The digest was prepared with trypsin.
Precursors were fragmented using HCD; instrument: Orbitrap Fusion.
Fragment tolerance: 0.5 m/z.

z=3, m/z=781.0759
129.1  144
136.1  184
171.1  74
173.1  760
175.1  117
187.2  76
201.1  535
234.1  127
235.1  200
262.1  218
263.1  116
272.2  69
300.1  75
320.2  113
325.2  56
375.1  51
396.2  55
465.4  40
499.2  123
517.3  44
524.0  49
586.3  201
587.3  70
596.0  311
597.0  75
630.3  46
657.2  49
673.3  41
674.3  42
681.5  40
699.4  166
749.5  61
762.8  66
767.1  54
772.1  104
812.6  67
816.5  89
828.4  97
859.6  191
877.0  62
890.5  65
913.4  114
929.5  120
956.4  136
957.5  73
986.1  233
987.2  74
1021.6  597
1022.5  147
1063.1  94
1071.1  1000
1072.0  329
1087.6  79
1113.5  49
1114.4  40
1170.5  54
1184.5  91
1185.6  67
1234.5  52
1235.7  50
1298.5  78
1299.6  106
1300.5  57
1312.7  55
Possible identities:
* TVVAD[Dehydrated]GVGQGYKEVQEISPNLR [0.85]
* other [0.15]
PTMs: dehydration on D5 | Chemical formula: C102H165N29O34 | Precursor mass error: -0.6 ppm | Explained intensity: 57% | Bond coverage: 13 of 21 | Residues whose order the peaks leave open: T1-V2, D5-V7, G8-Q9, G10-Y11, E13-V14, P19-L21
Marked peaks: immonium Y at 136.1; a2 at 173.1; y1 at 175.1; b2 at 201.1; a3 at 272.2; b3 at 300.1; y4 at 499.2; y5 at 586.3; y5 13C at 587.3; y6 at 699.4; y13++ at 767.1; y7 at 828.4; y15++ at 859.6; b18-NH3++ or b18-H2O++ at 913.4; y8 at 956.4; y8 13C at 957.5; y18++ at 986.1; y19++ at 1021.6; y20++ at 1071.1; y10 at 1184.5; y10 13C at 1185.6; y11 at 1312.7